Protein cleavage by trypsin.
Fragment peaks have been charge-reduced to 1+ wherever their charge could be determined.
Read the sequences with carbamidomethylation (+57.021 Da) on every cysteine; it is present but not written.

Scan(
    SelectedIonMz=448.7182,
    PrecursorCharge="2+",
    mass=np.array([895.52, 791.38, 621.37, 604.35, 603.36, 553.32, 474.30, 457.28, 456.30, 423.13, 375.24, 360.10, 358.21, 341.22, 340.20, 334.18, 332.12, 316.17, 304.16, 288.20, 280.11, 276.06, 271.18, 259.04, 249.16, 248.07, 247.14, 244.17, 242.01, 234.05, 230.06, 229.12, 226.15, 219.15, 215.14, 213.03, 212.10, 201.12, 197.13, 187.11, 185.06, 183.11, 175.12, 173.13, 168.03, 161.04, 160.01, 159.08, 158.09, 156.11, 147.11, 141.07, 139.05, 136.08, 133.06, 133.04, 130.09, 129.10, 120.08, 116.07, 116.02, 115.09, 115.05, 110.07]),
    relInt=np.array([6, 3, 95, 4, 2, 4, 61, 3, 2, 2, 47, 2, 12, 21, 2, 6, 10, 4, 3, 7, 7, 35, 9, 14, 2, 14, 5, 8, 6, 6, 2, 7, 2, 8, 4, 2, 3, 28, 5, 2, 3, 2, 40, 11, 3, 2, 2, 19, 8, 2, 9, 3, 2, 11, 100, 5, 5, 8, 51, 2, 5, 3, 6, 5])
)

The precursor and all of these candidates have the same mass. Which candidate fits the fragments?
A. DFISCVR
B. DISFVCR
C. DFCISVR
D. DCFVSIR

D, namely DCFVSIR.

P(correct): 0.99
Interpreted peaks: 120.08: immonium F, 133.04: immonium C(cam), 158.09: y(1)-NH3+, 173.13: int. SI-CO, 175.12: y(1)+, 183.11: int. SI-H2O, 187.11: int. VS, 201.12: int. SI, 219.15: int. FV-CO, 247.14: int. FV, 248.07: a(2)+, 271.18: y(2)-NH3+, 276.06: b(2)+, 288.20: y(2)+, 316.17: int. FVS-H2O, 334.18: int. FVS, 358.21: y(3)-NH3+, 375.24: y(3)+, 423.13: b(3)+, 456.30: y(4)-H2O+, 457.28: y(4)-NH3+, 474.30: y(4)+, 603.36: y(5)-H2O+, 604.35: y(5)-NH3+, 621.37: y(5)+